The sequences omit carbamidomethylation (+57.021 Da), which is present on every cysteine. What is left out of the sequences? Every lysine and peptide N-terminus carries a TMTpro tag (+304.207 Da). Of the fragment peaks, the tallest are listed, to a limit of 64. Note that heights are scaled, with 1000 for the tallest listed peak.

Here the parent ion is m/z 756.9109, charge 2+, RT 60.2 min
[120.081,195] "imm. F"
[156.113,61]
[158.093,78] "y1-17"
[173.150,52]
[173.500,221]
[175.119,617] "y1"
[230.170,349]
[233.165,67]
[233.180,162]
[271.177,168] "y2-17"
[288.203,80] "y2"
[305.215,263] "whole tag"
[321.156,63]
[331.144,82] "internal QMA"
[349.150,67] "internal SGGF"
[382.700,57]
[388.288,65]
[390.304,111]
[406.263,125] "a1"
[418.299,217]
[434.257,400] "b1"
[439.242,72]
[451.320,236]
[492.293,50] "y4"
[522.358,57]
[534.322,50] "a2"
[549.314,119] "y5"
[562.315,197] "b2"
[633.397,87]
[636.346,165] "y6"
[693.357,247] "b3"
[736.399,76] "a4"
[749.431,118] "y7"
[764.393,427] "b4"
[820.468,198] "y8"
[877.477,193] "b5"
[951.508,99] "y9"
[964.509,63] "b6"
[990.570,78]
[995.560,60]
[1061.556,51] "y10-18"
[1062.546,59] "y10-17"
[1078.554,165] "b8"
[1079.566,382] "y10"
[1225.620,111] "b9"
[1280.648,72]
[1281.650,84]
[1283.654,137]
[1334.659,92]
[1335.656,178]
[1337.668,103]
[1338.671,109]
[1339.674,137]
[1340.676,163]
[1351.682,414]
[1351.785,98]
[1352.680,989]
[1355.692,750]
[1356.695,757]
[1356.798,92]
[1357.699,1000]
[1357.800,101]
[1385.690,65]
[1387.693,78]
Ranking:
1. EQMAISGGFIR - firm, 99%
Formula: C60[13C]7H110N16[15N]2O19S
Precursor mass error: -1.2 ppm
Matched intensity: 39%
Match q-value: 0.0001
Protein's organism: Rattus norvegicus
Order not shown by the fragments: none

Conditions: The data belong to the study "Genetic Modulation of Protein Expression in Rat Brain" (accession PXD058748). The analysed material came from Rattus norvegicus. Recorded for this sample: material: whole brain. Enzyme: trypsin. The instrument in this experiment was Orbitrap Fusion; ions were fragmented by HCD.